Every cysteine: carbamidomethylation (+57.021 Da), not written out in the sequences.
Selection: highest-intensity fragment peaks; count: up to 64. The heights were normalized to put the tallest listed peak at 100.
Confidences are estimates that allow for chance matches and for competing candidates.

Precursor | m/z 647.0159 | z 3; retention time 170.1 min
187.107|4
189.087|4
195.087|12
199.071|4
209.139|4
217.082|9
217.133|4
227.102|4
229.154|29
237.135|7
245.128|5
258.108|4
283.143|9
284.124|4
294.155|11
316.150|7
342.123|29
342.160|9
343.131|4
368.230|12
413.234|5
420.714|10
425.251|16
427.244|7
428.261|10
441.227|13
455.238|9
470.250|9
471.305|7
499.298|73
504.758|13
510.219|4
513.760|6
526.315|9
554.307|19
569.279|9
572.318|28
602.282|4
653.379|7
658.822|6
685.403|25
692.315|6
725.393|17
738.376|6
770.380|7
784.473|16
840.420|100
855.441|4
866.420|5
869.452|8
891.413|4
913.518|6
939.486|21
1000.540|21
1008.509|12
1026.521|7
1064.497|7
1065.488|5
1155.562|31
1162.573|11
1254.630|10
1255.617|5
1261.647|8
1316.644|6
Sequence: RATVAPEDVSEVIFGHVL
Assignment confidence: 99%
PTMs: none; Formula: C87H139N23O27; Monoisotopic mass: 1938.0211 Da; Protein match: Acetyl-CoA acetyltransferase, cytosolic (ACAT2, Q9BWD1); Location: 44-61; Organism: Homo sapiens; Observed mass: 1938.026 Da; Stretches of unproven order: R1-V4, P6-E7, H16-L18
Matched peaks: 368.230 (y3); 425.251 (y4); 572.318 (y5); 685.403 (y6); 784.473 (y7); 913.518 (y8); 1000.540 (y9); 428.261 (b4); 499.298 (b5); 725.393 (b7); 840.420 (b8); 420.714 (b8++); 939.486 (b9); 470.250 (b9++); 1026.521 (b10); 513.760 (b10++); 1155.562 (b11); 1254.630 (b12); 1008.509 (b10-H2O); 504.758 (b10-H2O++); 569.279 (b11-H2O++); 471.305 (a5); 187.107 (int(VS)); 189.087 (int(SE-CO)); 195.087 (int(GH)); 199.071 (int(SE-H2O)); 209.139 (int(HV-CO)); 217.082 (int(SE)); 227.102 (int(PE)); 237.135 (int(HV)); 294.155 (int(GHV)); 316.150 (int(VSE)); 441.227 (int(FGHV)); 455.238 (int(IFGH))

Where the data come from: The sample was taken from Homo sapiens. Sample conditions: material: cell lysate tryptic digest; method: 1D RP UHPLC-MS/MS, 240 min gradient. Which fragmentation method? HCD.